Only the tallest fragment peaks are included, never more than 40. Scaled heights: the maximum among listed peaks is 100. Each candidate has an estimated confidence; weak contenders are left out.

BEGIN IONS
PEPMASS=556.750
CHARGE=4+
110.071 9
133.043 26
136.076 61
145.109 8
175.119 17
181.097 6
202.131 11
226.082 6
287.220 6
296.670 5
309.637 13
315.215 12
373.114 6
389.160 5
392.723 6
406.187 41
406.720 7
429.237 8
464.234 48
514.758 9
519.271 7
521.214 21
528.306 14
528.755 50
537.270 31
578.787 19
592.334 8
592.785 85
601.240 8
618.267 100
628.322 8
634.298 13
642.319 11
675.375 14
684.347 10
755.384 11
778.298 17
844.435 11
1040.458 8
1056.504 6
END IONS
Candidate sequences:
#1 [+144.1021]-HFVFHDEQVYC[+57.0215]PDC[+57.0215]AR 0.99
Modified residues: an iTRAQ 4-plex tag on the N-terminus, carbamidomethylation on C11 and carbamidomethylation on C14; Chemical formula: C95[13C]3H138N27[15N]O28S2; Calculated mass: 2222.9748 Da; Share of listed intensity explained: 75%; Backbone bonds with an ion: 13 of 15; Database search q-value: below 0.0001; Protein match: Four and a half LIM domains 4 (Fhl4, Q8CDC8); Organism: Mus musculus
Interpreted peaks:
ion	m/z
y1	175.119
y3	406.187
y4	521.214
y5	618.267
y5++	309.637
y6	778.298
b2	429.237
b3	528.306
b4	675.375
b5++	406.720
b6++	464.234
b7	1056.504
b7++	528.755
b8++	592.785
b9++	642.319
y3-NH3	389.160
y5-NH3	601.240
immonium H	110.071
immonium C(cam)	133.043
immonium Y	136.076
tag ion	145.109

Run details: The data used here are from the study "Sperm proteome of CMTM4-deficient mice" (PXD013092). Organism(s): Mus musculus. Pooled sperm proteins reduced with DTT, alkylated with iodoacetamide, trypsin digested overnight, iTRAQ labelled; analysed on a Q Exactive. Experimental condition: material: sperm; itraq mix: Cmtm4 knockout and wild type. The protease here was trypsin. Instrument for these spectra: Q Exactive.